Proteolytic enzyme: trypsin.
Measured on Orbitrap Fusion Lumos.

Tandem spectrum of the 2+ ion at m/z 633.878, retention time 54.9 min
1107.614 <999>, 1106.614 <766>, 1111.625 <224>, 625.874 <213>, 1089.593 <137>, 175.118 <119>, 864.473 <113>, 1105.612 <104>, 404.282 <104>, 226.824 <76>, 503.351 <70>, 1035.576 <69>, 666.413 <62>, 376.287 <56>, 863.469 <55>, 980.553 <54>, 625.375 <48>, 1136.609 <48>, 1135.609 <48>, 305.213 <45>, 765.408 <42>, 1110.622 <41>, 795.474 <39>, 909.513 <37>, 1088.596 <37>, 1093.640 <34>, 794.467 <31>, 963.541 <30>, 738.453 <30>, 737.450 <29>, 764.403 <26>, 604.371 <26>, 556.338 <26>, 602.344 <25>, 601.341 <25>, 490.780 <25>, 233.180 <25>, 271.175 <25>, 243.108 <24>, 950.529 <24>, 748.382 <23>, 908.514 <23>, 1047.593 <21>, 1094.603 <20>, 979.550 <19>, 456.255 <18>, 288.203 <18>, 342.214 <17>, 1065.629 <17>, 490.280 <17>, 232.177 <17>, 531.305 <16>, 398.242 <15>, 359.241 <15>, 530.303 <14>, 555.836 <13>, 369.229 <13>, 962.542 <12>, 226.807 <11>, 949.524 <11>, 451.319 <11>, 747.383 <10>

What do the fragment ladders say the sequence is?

Neutral mass 1265.741 Da (precursor m/z 633.878, 2+).

The y series goes from the C-terminus, and its starting value is water plus a proton (19.018):
y1 175.118: +156.100 = R
y2 288.203: +113.085 = L/I
y3 359.241: +71.038 = A
y5 530.303: +171.062 = a gap consistent with G + N
y6 601.341: +71.038 = A
y7 764.403: +163.062 = Y
y8 863.469: +99.066 = V
From: last y ion; to: whole peptide (MH+); difference: 403.28 = V with the terminal +304.21

Reading the b ions from the N-terminus, with a proton (1.007) as the start:
b1 404.282: +403.275 = V with the terminal +304.21
b2 503.351: +99.069 = V
b3 666.413: +163.062 = Y
b4 737.450: +71.037 = A
b5 794.467: +57.017 = G
b6 908.514: +114.047 = N
b7 979.550: +71.036 = A
Final b -> MH+ less water: 269.19 = a gap consistent with L/I + R

The match is the peptide (+304.21)-VVYAGNALR. Its calculated mass is 1265.742 Da. The mass differences alone cannot distinguish L from I.

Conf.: very strong, 99%
Labelled peaks:
| m/z | ion |
|---|---|
| 175.12 | y1 |
| 271.18 | y2-NH3 |
| 288.20 | y2 |
| 305.21 | cleaved tag |
| 342.21 | y3-NH3 |
| 359.24 | y3 |
| 376.29 | a1 |
| 404.28 | b1 |
| 456.26 | y4-NH3 |
| 503.35 | b2 |
| 530.30 | y5 |
| 601.34 | y6 |
| 666.41 | b3 |
| 737.45 | b4 |
| 747.38 | y7-NH3 |
| 764.40 | y7 |
| 794.47 | b5 |
| 863.47 | y8 |
| 908.51 | b6 |
| 979.55 | b7 |